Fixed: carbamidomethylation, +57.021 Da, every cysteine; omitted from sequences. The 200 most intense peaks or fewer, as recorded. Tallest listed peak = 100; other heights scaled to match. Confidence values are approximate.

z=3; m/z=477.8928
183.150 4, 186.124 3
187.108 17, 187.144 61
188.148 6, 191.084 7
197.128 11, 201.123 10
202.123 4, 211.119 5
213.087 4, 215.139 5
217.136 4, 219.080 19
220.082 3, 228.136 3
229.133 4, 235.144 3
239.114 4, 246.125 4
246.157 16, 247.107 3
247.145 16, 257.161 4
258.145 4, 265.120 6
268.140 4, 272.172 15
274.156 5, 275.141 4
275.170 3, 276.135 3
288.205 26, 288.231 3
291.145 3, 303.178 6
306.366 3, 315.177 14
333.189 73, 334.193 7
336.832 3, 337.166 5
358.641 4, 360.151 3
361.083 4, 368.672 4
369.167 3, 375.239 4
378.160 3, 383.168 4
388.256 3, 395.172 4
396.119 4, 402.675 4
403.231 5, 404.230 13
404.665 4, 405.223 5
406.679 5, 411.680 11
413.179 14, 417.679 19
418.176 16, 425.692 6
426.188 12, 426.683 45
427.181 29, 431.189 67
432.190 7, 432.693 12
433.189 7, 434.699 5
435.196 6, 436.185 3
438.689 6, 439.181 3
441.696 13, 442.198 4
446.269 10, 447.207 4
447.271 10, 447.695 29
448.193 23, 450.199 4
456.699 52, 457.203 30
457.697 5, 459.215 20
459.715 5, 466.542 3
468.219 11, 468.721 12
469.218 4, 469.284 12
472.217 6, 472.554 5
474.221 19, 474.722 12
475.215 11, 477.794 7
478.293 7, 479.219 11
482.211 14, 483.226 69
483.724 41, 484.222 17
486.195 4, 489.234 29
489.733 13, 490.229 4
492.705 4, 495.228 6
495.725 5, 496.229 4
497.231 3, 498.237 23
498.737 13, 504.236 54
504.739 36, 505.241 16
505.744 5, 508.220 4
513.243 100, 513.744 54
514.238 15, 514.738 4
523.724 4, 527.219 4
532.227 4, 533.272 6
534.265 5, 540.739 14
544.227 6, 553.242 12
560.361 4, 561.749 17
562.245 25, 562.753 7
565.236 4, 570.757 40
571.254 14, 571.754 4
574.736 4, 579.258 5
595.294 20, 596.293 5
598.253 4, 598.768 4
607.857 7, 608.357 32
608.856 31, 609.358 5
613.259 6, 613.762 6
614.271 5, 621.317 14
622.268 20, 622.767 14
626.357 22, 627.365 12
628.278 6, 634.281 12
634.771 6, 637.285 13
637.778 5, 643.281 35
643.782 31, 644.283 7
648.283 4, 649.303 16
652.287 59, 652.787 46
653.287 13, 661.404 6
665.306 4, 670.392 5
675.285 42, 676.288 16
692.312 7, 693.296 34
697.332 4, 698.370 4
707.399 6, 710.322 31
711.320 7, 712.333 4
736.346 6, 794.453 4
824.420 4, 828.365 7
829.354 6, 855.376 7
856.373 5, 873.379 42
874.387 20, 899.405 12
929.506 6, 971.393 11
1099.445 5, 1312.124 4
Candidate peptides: {"KYDIPVVMDSAR + a calcium ion in place of two protons (+37.947 Da) (site open)": 0.90}
Marked peaks:
y2: 246.157
b2-H2O: 274.156
b2-NH3: 275.141
y3-H2O: 315.177
y3: 333.189
y3 13C: 334.193
y6++: 358.641
y11+++: 435.196
y8-H2O++: 447.695
y8-H2O++ 13C: 448.193
y8++: 456.699
y8++ 13C: 457.203
precursor-NH3+++: 472.217
precursor-NH3+++ 13C: 472.554
int(YDIP): 489.234
y9-H2O++: 504.236
y9-H2O++ 13C: 504.739
y9-H2O++ 13C2: 505.241
y9-H2O++ 13C3: 505.744
y9++: 513.243
y9++ 13C: 513.744
y10-H2O++: 561.749
y10-NH3++: 562.245
y10++: 570.757
y10++ 13C: 571.254
y10++ 13C2: 571.754
y11-H2O++: 643.281
y11-H2O++ 13C: 643.782
y11-H2O++ 13C2: 644.283
y11++: 652.287
y11++ 13C: 652.787
y11++ 13C2: 653.287

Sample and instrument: Experimental condition: organism: Escherichia coli prey with Bdellovibrio bacteriovorus predator; strain: B. bacteriovorus HD100 Δbd0875 on E. coli S17-1; material: empty bdelloplasts enriched by Percoll gradient; genotype: predator deletion of bd0875 (MIDAS adhesin). The digestion used trypsin. Recorded with HCD fragmentation (instrument: Q Exactive).